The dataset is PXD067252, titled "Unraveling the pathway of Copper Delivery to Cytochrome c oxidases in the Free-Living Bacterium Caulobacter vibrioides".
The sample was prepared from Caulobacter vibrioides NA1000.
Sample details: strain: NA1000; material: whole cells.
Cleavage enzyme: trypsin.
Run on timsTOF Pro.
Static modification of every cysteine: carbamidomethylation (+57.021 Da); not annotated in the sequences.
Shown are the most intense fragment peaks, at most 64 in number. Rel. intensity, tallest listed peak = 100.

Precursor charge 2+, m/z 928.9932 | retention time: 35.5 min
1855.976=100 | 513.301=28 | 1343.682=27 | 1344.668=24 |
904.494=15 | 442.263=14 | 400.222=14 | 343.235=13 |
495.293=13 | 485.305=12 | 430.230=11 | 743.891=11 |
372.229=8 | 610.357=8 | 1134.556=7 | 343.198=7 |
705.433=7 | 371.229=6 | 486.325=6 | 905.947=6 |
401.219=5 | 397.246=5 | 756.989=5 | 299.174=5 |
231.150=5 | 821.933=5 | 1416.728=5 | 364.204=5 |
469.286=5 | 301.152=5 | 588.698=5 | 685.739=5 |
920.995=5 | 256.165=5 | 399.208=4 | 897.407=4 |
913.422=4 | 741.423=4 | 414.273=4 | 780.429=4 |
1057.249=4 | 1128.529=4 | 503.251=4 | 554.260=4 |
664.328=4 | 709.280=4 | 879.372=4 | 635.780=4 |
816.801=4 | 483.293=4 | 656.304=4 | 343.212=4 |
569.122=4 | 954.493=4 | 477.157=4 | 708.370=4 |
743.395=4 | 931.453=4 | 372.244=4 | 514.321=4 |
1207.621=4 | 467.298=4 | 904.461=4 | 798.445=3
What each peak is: 299.174 is internal-GVAA, 343.235 is a4, 371.229 is b4, 372.229 is y3, 414.273 is a5, 442.263 is b5, 495.293 is b6-18, 513.301 is b6, 610.357 is b7, 664.328 is y12-17^2, 705.433 is b8-18, 708.370 is y13^2, 741.423 is y7, 743.891 is y14^2, 821.933 is y16^2, 904.494 is y8, 1134.556 is y10, 1344.668 is y12
Candidates, best first:
1. LTGVAAPIN(+0.98)DYGAIQQPK (prob. 0.95)
Mods: deamidation on N9
Elemental formula: C83H133N21O27
Monoisotopic mass: 1855.9680 Da
Intensity explained: 34%
Protein match: TonB-dependent receptor (CCNA_01859, A0A0H3C8C8)
Location: 421-438
Organism: Caulobacter vibrioides